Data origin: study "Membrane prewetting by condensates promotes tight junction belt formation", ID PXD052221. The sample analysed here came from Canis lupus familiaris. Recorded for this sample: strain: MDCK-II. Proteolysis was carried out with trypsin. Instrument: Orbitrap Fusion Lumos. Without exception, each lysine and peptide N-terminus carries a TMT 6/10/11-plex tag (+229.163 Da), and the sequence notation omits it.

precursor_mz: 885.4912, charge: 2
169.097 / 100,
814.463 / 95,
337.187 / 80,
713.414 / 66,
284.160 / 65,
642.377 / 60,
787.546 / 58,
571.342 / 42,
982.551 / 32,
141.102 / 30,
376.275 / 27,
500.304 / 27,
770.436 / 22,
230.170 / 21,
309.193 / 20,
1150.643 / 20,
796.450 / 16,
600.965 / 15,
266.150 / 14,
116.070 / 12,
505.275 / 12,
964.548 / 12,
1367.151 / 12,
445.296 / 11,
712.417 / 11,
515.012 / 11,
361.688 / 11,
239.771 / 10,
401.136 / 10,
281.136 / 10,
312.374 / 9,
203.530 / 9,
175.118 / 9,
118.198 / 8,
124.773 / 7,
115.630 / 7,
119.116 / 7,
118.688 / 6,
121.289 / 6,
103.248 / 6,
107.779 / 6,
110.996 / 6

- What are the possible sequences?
  AQAAAATPAPAPAPAPAP (secure, 99%)

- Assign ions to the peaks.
  116.070: y1, 169.097: y2-H2O, 230.170: intact tag, 266.150: y3-H2O, 284.160: y3, 337.187: y4-H2O, 500.304: b3, 505.275: int PAPAPA, 571.342: b4, 642.377: b5, 713.414: b6, 796.450: b7-H2O, 814.463: b7, 964.548: b9-H2O, 982.551: b9, 1150.643: b11